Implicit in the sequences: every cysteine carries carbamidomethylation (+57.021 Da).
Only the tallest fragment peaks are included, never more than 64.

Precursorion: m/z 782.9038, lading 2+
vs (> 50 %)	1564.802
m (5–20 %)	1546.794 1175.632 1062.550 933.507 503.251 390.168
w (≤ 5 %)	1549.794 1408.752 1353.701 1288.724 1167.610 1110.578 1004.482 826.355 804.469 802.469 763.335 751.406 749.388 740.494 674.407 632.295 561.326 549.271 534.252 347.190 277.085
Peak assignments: 277.085: b2, 347.190: y3, 390.168: b3, 503.251: b4, 561.326: y4, 632.295: b5, 674.407: y5, 763.335: b6, 802.469: y6, 933.507: y7, 1004.482: b8, 1062.550: y8, 1175.632: y9, 1288.724: y10, 1564.802: precursor
Peptide call: M[Oxidation]EILEMQLK[hydroxyisobutyryl]EAK (confidence 90%)
Chemical formula: C67H117N15O23S2
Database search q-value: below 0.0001
Protein: Tropomyosin alpha-4 chain (Tpm4, Q6IRU2)
Measured neutral mass: 1563.793 Da

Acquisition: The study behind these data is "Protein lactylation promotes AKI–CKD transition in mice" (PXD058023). Derived from Mus musculus. Conditions of this sample: material: kidney. Enzymatic digestion was performed using trypsin. Run on timsTOF Pro. The software merged each recognised isotope cluster into one peak at charge 1.